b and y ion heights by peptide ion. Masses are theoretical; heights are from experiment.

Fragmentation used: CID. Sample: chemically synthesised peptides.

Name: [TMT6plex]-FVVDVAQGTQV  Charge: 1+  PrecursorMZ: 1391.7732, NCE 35
[476.307,120] = b2+
[532.273,10] = y5+
[575.375,160] = b3+
[603.310,10] = y6+
[690.402,999] = b4+
[789.471,579] = b5+
[860.508,559] = b6+
[988.567,619] = b7+
[1045.588,260] = b8+
[1146.636,370] = b9+
[1274.694,539] = b10+

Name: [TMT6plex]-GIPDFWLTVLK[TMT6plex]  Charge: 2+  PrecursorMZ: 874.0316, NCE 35
[287.192,240] = b1+
[376.276,270] = y1+
[400.276,500] = b2+
[489.360,390] = y2+
[568.357,20] = y7++
[588.428,130] = y3+
[612.355,999] = b4+
[674.397,110] = y9++
[689.476,280] = y4+
[730.939,40] = y10++
[759.424,190] = b5+
[802.560,230] = y5+
[945.503,170] = b6+
[988.639,170] = y6+
[1058.587,190] = b7+
[1135.708,959] = y7+
[1159.635,80] = b8+
[1250.735,30] = y8+
[1258.703,160] = b9+
[1347.787,959] = y9+
[1371.787,160] = b10+
[1460.871,20] = y10+

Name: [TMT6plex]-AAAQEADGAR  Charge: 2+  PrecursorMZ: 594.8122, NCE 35
[175.119,70] = y1+
[301.207,90] = b1+
[303.178,779] = y3+
[372.244,60] = b2+
[373.675,20] = y7++
[409.194,10] = y8++
[418.204,20] = y4+
[443.282,90] = b3+
[444.712,10] = y9++
[489.242,180] = y5+
[571.340,120] = b4+
[618.284,20] = y6+
[700.383,230] = b5+
[746.343,40] = y7+
[771.420,70] = b6+
[817.380,60] = y8+
[886.447,999] = b7+
[888.417,130] = y9+
[943.468,30] = b8+
[1014.505,90] = b9+

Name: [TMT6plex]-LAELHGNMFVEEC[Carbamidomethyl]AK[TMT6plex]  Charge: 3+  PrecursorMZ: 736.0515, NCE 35
[343.254,50] = b1+
[376.276,250] = y1+
[397.242,70] = b5++
[414.291,20] = b2+
[425.753,70] = b6++
[433.218,20] = y5++
[447.313,220] = y2+
[482.752,529] = y6++
[543.334,220] = b3+
[548.295,689] = b8++
[556.286,30] = y7++
[607.344,799] = y3+
[621.807,709] = y8++
[656.418,170] = b4+
[671.363,999] = b10++
[678.828,40] = y9++
[707.339,150] = y10++
[775.868,30] = y11++
[793.477,200] = b5+
[800.406,569] = b12++
[832.410,150] = y12++
[850.498,50] = b6+
[865.429,719] = y5+
[880.421,290] = b13++
[896.932,20] = y13++
[915.939,210] = b14++
[932.450,40] = y14++
[964.541,430] = b7+
[1095.582,50] = b8+
[1111.566,220] = y7+
[1242.606,100] = y8+
[1341.719,20] = b10+
[1356.649,20] = y9+
[1413.670,40] = y10+

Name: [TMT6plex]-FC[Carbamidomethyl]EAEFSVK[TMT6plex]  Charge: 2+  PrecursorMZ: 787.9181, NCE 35
[376.276,719] = y1+
[377.239,360] = b1+
[475.344,290] = y2+
[537.269,250] = b2+
[562.376,500] = y3+
[666.312,759] = b3+
[709.445,989] = y4+
[737.349,370] = b4+
[838.487,480] = y5+
[866.392,999] = b5+
[909.524,809] = y6+
[1013.460,470] = b6+
[1038.567,280] = y7+
[1100.492,430] = b7+
[1198.598,679] = y8+
[1199.560,509] = b8+

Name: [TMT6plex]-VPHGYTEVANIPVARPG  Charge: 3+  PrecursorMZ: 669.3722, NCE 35
[282.179,10] = b3++
[298.679,30] = y6++
[310.690,20] = b4++
[329.239,50] = b1+
[392.221,30] = b5++
[400.230,40] = y4+
[442.745,30] = b6++
[499.299,30] = y5+
[507.266,230] = b7++
[556.801,310] = b8++
[563.350,30] = b3+
[592.319,330] = b9++
[596.352,709] = y6+
[612.341,250] = y12++
[620.372,30] = b4+
[649.341,609] = b10++
[705.883,999] = b11++
[709.436,50] = y7+
[754.409,20] = b12++
[783.435,20] = b5+
[803.943,40] = b13++
[823.478,120] = y8+
[839.462,60] = b14++
[894.516,110] = y9+
[917.512,110] = b15++
[993.584,30] = y10+

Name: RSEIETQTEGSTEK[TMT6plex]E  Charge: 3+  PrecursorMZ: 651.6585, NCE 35
[358.682,34] = b6++
[368.208,51] = y4++
[373.183,17] = b3+
[411.724,34] = y5++
[422.712,51] = b7++
[440.235,68] = y6++
[473.235,119] = b8++
[486.267,85] = b4+
[504.756,51] = y7++
[505.318,609] = y2+
[537.757,186] = b9++
[555.280,152] = y8++
[566.267,288] = b10++
[609.784,288] = b11++
[615.310,203] = b5+
[619.309,186] = y9++
[634.361,999] = y3+
[660.307,85] = b12++
[669.833,51] = y10++
[716.357,542] = b6+
[724.829,660] = b13++
[734.354,34] = y11++
[735.409,186] = y4+
[822.441,68] = y5+
[844.416,135] = b7+
[855.418,68] = y13++
[879.462,169] = y6+
[903.458,135] = b14++
[945.464,68] = b8+
[1008.505,34] = y7+
[1074.506,102] = b9+
[1131.528,68] = b10+
[1218.560,34] = b11+

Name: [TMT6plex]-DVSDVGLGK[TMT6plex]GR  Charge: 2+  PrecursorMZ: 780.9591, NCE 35
[345.197,140] = b1+
[408.766,10] = y6++
[444.266,70] = b2+
[515.814,20] = y8++
[531.298,40] = b3+
[559.330,30] = y9++
[589.398,20] = y3+
[608.864,839] = y10++
[646.325,999] = b4+
[665.393,40] = b9++
[693.903,80] = b10++
[745.393,110] = b5+
[759.504,130] = y5+
[802.414,50] = b6+
[816.525,140] = y6+
[915.498,909] = b7+
[972.520,20] = b8+
[1030.621,50] = y8+
[1117.653,110] = y9+
[1216.721,120] = y10+
[1329.778,10] = b9+
[1386.799,60] = b10+

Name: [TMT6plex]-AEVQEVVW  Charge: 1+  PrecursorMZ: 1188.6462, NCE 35
[430.250,60] = b2+
[529.318,60] = b3+
[657.377,90] = b4+
[786.419,410] = b5+
[885.488,749] = b6+
[984.556,999] = b7+

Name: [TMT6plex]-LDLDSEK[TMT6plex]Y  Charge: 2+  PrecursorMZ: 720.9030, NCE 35
[343.254,130] = b1+
[458.281,649] = b2+
[492.266,30] = y6++
[539.339,370] = y2+
[549.779,20] = y7++
[571.365,140] = b3+
[630.366,999] = b7++
[668.382,80] = y3+
[686.392,969] = b4+
[755.414,919] = y4+
[773.424,50] = b5+
[870.441,170] = y5+
[902.467,210] = b6+
[983.525,529] = y6+
[1098.552,250] = y7+

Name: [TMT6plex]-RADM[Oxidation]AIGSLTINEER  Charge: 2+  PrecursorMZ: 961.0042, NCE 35
[572.335,999] = b3+
[1349.673,666] = y12+
[1617.847,166] = b13+
[1746.889,166] = b14+

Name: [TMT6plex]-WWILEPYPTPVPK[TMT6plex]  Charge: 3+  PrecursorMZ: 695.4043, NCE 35
[237.168,30] = y2++
[335.228,210] = y4++
[376.276,110] = y1+
[434.279,999] = y6++
[473.328,719] = y2+
[515.810,20] = y7++
[564.337,799] = y8++
[572.397,50] = y3+
[602.329,30] = b2+
[628.858,360] = y9++
[669.450,430] = y4+
[685.400,30] = y10++
[715.413,110] = b3+
[741.942,10] = y11++
[770.497,30] = y5+
[828.497,100] = b4+
[834.982,10] = y12++
[867.550,210] = y6+
[957.540,609] = b5+
[1054.592,10] = b6+
[1127.666,10] = y8+
[1217.656,789] = b7+
[1415.756,50] = b9+

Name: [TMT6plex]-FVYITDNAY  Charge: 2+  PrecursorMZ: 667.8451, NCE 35
[476.307,200] = b2+
[583.236,300] = y5+
[639.370,500] = b3+
[752.454,999] = b4+
[853.502,500] = b5+
[968.529,200] = b6+
[1082.572,200] = b7+
[1153.609,200] = b8+

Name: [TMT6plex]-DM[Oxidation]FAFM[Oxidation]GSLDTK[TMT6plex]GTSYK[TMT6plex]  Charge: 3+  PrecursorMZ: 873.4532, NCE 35
[345.197,83] = b1+
[376.276,42] = y1+
[621.877,999] = y7++
[626.371,42] = y3+
[679.390,83] = y8++
[710.338,42] = b4+
[735.932,42] = y9++
[784.440,125] = y5+
[807.959,83] = y11++
[857.406,42] = b5+
[955.011,42] = y13++
[990.529,42] = y14++
[1064.063,42] = y15++
[1137.581,42] = y16++
[1376.606,125] = b10+